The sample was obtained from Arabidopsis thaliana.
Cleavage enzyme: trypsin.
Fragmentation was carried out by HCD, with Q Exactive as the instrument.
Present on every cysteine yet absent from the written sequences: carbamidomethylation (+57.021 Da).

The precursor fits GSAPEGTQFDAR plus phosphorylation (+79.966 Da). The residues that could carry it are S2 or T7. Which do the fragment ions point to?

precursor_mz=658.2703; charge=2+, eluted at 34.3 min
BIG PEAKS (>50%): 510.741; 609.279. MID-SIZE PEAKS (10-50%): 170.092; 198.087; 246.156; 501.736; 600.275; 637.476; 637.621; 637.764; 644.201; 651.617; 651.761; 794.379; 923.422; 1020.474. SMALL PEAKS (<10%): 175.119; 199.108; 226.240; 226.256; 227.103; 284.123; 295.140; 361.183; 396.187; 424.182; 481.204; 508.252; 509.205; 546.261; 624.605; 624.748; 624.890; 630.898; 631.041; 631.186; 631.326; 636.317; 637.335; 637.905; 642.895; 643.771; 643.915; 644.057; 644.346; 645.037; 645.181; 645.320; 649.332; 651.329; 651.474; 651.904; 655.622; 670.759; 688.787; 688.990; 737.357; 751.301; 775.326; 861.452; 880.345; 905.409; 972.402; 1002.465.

S2 bears the modification, and the peptide is GS[Phospho]APEGTQFDAR. For y(9)^2 at 510.741, y(7) at 794.379 and y(9) at 1020.474, S2 gives a match and placement on T7 gives none.

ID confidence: confident, 99%
Ion assignments: {"175.119": "y(1)", "246.156": "y(2)", "361.183": "y(3)", "508.252": "y(4)", "737.357": "y(6)", "794.379": "y(7)", "923.422": "y(8)", "1020.474": "y(9)", "510.741": "y(9)^2", "546.261": "y(10)^2", "905.409": "y(8)-H2O", "1002.465": "y(9)-H2O", "501.736": "y(9)-H2O^2", "198.087": "b(3)-H3PO4", "295.140": "b(4)-H3PO4", "424.182": "b(5)-H3PO4", "481.204": "b(6)-H3PO4", "972.402": "b(10)-H3PO4", "609.279": "prec-H3PO4^2", "199.108": "int(PE-CO)", "227.103": "int(PE)", "284.123": "int(PEG)"}